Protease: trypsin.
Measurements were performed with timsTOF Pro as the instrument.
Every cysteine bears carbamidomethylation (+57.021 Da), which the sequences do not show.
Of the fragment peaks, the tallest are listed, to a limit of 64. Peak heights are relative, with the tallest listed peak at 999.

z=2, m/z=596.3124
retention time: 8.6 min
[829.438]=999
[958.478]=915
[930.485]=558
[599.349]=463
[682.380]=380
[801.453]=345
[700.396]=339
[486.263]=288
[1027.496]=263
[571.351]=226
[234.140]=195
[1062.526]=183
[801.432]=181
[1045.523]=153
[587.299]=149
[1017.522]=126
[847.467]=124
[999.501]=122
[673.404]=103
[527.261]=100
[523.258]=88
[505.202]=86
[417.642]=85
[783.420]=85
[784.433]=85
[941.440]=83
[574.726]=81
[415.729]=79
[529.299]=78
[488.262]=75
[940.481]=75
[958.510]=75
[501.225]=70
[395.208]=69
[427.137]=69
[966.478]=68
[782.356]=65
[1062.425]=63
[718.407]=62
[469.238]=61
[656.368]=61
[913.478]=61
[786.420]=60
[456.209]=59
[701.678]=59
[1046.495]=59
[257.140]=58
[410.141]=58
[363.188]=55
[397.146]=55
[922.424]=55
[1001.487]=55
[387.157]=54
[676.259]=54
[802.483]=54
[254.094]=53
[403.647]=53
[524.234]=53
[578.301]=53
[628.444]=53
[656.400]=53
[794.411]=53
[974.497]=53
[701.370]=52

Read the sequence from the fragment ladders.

At charge 2+, a precursor m/z of 596.3124 gives a neutral mass of 1190.610 Da.

Here is the b series, read from the N-terminus and starting from a proton (1.007):
b(n) 486.263: +485.256 = an unresolved gap
b(n) 599.349: +113.086 = L/I
b(n) 700.396: +101.047 = T
b(n) 829.438: +129.042 = E
b(n) 958.478: +129.040 = E
b(n) 1045.523: +87.045 = S
Remainder from the last b ion to MH+ minus water: 128.08 = K

So far the sequence reads <485.256>LTEESK, with masses in place of the unread parts. I and L are not distinguished.

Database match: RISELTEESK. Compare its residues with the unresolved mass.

The gap of 485.256 is RISE, calculated 485.260.
Its calculated mass is 1190.614 Da, and the precursor gives 1190.610.

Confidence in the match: 0.99
Fragment assignments: y3 363.188; y8 922.424; b4 486.263; b5 599.349; b6 700.396; b7 829.438; b8 958.478; b9 1045.523; b9++ 523.258; b4-NH3 469.238; b6-H2O 682.380; b8-H2O 940.481; b8-NH3 941.440; b9-H2O 1027.496; a5 571.351; a8 930.485; a9 1017.522; precursor-H2O++ 587.299